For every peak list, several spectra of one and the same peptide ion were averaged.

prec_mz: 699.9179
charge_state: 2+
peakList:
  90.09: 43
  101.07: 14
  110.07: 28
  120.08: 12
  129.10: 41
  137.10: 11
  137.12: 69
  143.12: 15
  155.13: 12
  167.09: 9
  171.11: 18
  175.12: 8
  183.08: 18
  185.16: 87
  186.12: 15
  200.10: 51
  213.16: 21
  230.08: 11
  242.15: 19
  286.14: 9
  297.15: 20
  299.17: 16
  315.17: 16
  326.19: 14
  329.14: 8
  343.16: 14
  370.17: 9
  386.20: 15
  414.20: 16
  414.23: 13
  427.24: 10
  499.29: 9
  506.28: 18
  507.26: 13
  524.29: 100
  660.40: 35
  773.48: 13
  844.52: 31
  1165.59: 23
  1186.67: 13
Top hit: IVGDGIAIK[Label:13C(6)15N(2)]PTGNK[Label:13C(6)15N(2)]
P(correct): 0.99
Theoretical neutral mass: 1397.8213 Da; Bond coverage: 8 of 13; Protein: PTS system glucose-specific EIIA component (crr, P69783); Protein positions: 46-59; Order not shown by the fragments: I1-V2, G3-I6, G12-N13
Identified fragments: y1+ = 155.13, y3+ = 326.19, y4+ = 427.24, y5+ = 524.29, y6+ = 660.40, y7+ = 773.48, y8+ = 844.52, y12+ = 1186.67, b2+ = 213.16, y1-H2O+ = 137.12, y5-H2O+ = 506.28, y5-NH3+ = 507.26, a2+ = 185.16, int. GI-CO = 143.12, int. GI = 171.11, int. GDG = 230.08, int. GIA = 242.15, int. DGI = 286.14, int. VGDG = 329.14, int. GDGI = 343.16, int. PTGN = 370.17

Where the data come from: Organism of origin: Escherichia coli. These are HCD spectra.